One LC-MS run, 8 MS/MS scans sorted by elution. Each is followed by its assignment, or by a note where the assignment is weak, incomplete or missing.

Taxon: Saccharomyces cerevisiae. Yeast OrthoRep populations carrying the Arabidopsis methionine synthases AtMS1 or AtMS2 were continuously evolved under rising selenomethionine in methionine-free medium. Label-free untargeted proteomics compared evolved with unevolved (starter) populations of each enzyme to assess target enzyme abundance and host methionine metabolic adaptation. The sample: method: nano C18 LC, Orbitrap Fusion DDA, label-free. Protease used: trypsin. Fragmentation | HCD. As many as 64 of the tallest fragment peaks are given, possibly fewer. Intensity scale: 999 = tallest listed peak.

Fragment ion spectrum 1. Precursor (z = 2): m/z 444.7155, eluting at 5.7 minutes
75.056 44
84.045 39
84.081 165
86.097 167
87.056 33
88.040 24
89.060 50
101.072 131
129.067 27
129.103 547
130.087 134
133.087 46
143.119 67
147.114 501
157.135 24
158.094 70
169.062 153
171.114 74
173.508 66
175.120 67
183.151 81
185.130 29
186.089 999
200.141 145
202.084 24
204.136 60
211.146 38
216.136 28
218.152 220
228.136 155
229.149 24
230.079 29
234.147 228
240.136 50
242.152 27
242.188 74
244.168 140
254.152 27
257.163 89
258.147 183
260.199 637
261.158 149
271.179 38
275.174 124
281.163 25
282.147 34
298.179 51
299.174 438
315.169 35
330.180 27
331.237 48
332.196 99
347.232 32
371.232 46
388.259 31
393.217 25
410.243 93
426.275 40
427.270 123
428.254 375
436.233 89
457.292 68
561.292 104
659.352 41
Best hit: NDSDGPKR, 85%
Monoisotopic mass: 887.4097 Da
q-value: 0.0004
Peak assignments: {"imm(K-NH3)": 84.081, "y1-NH3": 158.094, "y4": 457.292, "y1": 175.120, "y6": 659.352, "a1": 87.056, "b2": 230.079, "y6 2+": 330.180, "y4 2+": 229.149, "imm(D)": 88.040, "a2": 202.084}

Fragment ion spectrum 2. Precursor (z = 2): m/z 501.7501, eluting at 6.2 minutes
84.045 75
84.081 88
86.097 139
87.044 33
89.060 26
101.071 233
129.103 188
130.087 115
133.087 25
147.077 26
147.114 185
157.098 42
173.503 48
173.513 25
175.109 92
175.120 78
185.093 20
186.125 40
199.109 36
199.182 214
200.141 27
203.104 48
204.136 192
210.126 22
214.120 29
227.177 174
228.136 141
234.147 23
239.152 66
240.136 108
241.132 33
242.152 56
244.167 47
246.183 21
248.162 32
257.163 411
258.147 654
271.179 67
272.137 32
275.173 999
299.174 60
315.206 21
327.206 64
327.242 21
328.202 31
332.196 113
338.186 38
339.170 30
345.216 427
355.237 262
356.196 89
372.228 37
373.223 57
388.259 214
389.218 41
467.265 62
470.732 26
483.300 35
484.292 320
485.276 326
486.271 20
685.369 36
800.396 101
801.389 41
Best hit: TTDAQNGPAK, 90%
Monoisotopic mass: 1001.4778 Da
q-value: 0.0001
Peak assignments: {"imm(Q)": 101.071, "y1-H2O": 129.103, "y1": 147.114, "y1-NH3": 130.087, "y8": 800.396, "a2": 175.109, "imm(K-NH3)": 84.081, "imm(Q-NH3)": 84.045, "b2": 203.104, "y4": 372.228, "y7": 685.369, "y2-H2O": 200.141, "y3": 315.206, "b2-H2O": 185.093, "y5": 486.271}

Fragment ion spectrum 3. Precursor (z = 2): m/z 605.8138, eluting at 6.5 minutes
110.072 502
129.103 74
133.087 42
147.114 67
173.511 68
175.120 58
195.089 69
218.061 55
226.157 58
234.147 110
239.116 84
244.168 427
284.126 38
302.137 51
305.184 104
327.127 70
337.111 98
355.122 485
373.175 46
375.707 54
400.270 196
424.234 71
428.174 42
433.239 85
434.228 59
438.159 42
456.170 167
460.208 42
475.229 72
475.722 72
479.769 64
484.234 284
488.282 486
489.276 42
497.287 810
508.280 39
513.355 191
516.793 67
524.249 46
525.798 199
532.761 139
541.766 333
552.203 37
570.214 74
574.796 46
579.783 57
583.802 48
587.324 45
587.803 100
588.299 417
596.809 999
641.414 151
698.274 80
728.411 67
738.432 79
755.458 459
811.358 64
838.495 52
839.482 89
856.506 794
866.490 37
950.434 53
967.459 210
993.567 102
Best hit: C(cam)GHTNQLRPK, 99%
Monoisotopic mass: 1209.6037 Da
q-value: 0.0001
Peak assignments: {"precursor-H2O 2+": 596.809, "y8 2+": 497.287, "y7": 856.506, "imm(H)": 110.072, "y8-H2O 2+": 488.282, "b3": 355.122, "y6": 755.458, "y2": 244.168, "b8 2+": 484.234, "b8": 967.459, "y9 2+": 525.798, "y3": 400.270, "y4": 513.355, "b4": 456.170, "y5": 641.414, "b9 2+": 532.761, "y8": 993.567, "b3-H2O": 337.111, "y7-NH3": 839.482, "int. HT": 239.116, "b6": 698.274, "y6-NH3": 738.432, "b5": 570.214, "y1-H2O": 129.103, "b8-H2O 2+": 475.229, "b8-NH3 2+": 475.722, "a3": 327.127, "int. GH": 195.089, "y1": 147.114, "y9-H2O 2+": 516.793, "b7": 811.358, "y2-H2O": 226.157, "b2": 218.061, "b8-NH3": 950.434, "y7-H2O": 838.495, "b9-NH3 2+": 524.249, "b4-H2O": 438.159, "a4": 428.174, "b5-H2O": 552.203}

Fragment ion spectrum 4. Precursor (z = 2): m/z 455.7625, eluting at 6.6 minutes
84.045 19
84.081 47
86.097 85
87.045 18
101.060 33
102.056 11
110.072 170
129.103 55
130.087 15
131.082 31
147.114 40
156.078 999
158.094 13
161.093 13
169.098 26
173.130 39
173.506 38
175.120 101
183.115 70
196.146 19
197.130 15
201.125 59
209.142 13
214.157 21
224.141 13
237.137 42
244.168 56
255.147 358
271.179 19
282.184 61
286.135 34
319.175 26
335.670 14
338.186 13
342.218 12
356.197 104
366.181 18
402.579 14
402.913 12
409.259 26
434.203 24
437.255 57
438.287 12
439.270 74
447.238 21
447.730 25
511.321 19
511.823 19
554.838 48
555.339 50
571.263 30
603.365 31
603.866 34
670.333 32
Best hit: KEHDLLR, 60%
Peak assignments: {"imm(H)": 110.072, "y1": 175.120, "imm(L/I)": 86.097, "imm(K-NH3)": 84.081, "precursor-NH3 2+": 447.238, "y2-NH3": 271.179, "imm(E-H2O)": 84.045, "y1-NH3": 158.094, "imm(E)": 102.056}

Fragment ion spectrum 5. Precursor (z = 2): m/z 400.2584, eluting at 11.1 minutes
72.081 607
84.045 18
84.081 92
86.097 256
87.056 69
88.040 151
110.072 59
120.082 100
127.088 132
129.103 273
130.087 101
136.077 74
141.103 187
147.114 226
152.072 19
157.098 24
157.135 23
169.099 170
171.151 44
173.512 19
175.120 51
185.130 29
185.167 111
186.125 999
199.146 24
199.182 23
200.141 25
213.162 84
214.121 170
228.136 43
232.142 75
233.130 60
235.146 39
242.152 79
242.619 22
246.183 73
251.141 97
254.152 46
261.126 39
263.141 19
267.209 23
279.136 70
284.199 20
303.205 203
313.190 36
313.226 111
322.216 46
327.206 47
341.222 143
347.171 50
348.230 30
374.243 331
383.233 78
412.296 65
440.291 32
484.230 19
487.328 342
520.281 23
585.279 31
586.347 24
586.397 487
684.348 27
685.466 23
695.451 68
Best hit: NVVLAGVK, 99%
Monoisotopic mass: 798.4963 Da
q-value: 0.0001
Peak assignments: {"a2": 186.125, "imm(V)": 72.081, "y6": 586.397, "y5": 487.328, "y4": 374.243, "y1-H2O": 129.103, "imm(L/I)": 86.097, "y1": 147.114, "y3": 303.205, "b2": 214.121, "int. VLAG": 341.222, "int. VL-CO": 185.167, "y1-NH3": 130.087, "imm(K-NH3)": 84.081, "int. VL": 213.162, "int. LAG": 242.152, "y2": 246.183, "a1": 87.056, "int. VV-CO": 171.151, "int. AGV": 228.136, "b3": 313.190, "int. LA": 185.130, "int. GV": 157.098, "int. VV": 199.146, "y7": 685.466, "int. LA-CO": 157.135, "int. VLA": 284.199}

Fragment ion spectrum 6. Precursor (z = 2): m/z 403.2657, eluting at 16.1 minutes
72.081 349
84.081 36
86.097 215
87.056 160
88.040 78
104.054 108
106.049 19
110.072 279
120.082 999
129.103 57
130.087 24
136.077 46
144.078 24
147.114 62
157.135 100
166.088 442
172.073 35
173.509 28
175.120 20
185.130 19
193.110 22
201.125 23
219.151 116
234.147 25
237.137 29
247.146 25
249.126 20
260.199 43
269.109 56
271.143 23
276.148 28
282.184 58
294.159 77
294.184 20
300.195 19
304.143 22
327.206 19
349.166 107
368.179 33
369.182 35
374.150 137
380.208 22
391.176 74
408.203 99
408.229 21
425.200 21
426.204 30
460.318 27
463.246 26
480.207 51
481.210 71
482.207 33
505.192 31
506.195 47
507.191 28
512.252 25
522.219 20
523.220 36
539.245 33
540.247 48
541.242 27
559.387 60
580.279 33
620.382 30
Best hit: FVVTVIK, 95%
Monoisotopic mass: 804.5109 Da
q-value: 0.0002
Peak assignments: {"imm(F)": 120.082, "imm(V)": 72.081, "imm(L/I)": 86.097, "a2": 219.151, "y1": 147.114, "y5": 559.387, "int. VVT-H2O": 282.184, "y1-H2O": 129.103, "y2": 260.199, "imm(K-NH3)": 84.081, "y4": 460.318, "b2": 247.146, "y1-NH3": 130.087, "int. VVT": 300.195}

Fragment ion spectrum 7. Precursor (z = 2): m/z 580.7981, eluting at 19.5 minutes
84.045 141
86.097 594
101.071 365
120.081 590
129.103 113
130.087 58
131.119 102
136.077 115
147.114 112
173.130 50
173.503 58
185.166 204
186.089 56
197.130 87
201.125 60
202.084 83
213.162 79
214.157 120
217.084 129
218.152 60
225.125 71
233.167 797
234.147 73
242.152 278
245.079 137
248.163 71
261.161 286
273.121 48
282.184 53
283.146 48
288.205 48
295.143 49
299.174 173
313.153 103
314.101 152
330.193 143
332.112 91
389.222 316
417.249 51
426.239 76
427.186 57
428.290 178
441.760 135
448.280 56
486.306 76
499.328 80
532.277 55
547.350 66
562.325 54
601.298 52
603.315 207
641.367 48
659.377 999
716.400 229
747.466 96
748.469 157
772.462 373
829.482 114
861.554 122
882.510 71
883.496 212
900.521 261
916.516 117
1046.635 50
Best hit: DESLLADELR, 99%
Monoisotopic mass: 1159.5721 Da
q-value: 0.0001
Peak assignments: {"imm(L/I)": 86.097, "y6": 716.400, "y5": 603.315, "b3-H2O": 314.101, "imm(E-H2O)": 84.045, "b2": 245.079, "a2": 217.084, "y8": 916.516, "y7": 829.482, "b3": 332.112, "b4-H2O": 427.186, "y4": 532.277, "y3": 417.249, "y2": 288.205}

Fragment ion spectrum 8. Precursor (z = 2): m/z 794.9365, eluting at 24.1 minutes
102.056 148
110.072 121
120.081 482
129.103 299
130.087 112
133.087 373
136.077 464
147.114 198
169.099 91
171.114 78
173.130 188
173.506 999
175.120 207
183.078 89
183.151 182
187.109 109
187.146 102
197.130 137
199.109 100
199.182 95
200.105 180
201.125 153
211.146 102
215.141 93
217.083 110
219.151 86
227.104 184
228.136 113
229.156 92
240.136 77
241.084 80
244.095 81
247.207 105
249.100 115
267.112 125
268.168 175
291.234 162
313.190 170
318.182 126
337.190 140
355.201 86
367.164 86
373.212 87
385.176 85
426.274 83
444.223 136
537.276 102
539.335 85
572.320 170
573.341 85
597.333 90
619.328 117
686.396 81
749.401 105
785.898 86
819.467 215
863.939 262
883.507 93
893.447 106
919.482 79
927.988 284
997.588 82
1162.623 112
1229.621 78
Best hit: ESEISQKLTNVNVK, 90%
Monoisotopic mass: 1587.8468 Da
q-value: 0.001
Peak assignments: {"y1-H2O": 129.103, "y1": 147.114, "a1": 102.056, "y1-NH3": 130.087, "b2": 217.083, "y2-NH3": 229.156, "y5": 573.341, "b11": 1229.621}